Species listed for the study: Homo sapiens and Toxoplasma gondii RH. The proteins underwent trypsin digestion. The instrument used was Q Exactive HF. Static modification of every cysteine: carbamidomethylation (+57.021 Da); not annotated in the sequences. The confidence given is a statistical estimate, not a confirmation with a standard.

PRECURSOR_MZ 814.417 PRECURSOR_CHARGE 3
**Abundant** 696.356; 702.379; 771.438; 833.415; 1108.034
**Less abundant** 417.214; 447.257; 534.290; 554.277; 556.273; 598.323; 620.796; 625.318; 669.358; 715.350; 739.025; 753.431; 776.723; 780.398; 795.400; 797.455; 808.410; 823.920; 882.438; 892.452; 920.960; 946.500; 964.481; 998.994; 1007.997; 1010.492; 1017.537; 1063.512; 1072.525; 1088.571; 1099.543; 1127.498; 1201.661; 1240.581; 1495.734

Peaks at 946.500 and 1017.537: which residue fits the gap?
Gap of 71.037 observed, consistent with residue mass 71.037 for alanine (A).

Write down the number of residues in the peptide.
Residue count: 25.

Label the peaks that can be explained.
y5+ 554.277
b13++ 620.796
y6+ 625.318
y7+ 696.356
y22+++ 715.350
y23+++ 739.025
y24+++ 776.723
y16++ 780.398
b8+ 795.400
parent-H2O+++ 808.410
y17++ 823.920
y8+ 833.415
b9+ 882.438
y18++ 892.452
y19++ 920.960
y9+ 946.500
y20++ 964.481
y21-H2O++ 998.994
y21++ 1007.997
y10+ 1017.537
y22-H2O++ 1063.512
y22++ 1072.525
y11+ 1088.571
y23++ 1108.034
y12+ 1201.661
b13+ 1240.581
b16+ 1495.734

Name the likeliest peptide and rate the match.
LLAESSGHSGTEALAALHAAHGQGR - 0.99